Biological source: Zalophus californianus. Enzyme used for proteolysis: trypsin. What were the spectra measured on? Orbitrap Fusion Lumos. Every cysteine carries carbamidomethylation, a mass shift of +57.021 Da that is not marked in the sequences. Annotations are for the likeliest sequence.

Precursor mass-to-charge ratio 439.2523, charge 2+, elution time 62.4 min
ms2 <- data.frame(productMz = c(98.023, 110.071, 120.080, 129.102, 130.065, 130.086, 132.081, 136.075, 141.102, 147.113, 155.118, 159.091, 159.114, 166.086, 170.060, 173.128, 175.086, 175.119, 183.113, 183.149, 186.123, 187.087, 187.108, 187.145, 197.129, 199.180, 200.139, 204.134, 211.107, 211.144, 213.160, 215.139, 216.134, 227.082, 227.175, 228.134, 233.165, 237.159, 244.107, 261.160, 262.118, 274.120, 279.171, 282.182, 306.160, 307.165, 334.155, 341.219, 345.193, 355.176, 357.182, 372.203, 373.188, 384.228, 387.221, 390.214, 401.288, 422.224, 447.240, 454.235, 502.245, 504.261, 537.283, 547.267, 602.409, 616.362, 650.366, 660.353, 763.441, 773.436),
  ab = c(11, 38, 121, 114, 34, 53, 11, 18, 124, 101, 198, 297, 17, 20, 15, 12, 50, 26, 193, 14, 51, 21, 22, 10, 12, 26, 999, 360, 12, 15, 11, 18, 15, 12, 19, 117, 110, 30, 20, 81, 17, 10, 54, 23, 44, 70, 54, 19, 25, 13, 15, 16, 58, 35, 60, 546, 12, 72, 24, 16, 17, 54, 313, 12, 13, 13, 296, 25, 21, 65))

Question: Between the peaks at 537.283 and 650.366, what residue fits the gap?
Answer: gap=113.083; residue=leucine or isoleucine (L/I); residue mass=113.084

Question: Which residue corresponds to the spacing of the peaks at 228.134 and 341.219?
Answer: A difference of 113.085 is observed; it matches leucine or isoleucine (L/I), residue mass 113.084.

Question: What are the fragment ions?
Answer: y1 +K = 147.11; y2 +G = 204.13; y3 +W = 390.21; y4 +F = 537.28; y5 +L = 650.37; b2 +NI = 228.13; b3 +L = 341.22; y1-H2O = 129.10; y1-NH3 = 130.09; y2-H2O = 186.12; y2-NH3 = 187.11; y3-H2O = 372.20; y3-NH3 = 373.19; b2-NH3 = 211.11; a2 = 200.14; int IL-CO = 199.18; int IL = 227.18; int LF-CO = 233.17; int WG = 244.11; int LF = 261.16; int FW-CO = 306.16; int FW = 334.16; int LFW = 447.24; int LFWG = 504.26; Imm-F = 120.08; Imm-W = 159.09

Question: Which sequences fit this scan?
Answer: NILFWGK, very high, 99%

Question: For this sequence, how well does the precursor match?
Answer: Since the calculated m/z is 439.2502, the error works out to +4.9 ppm.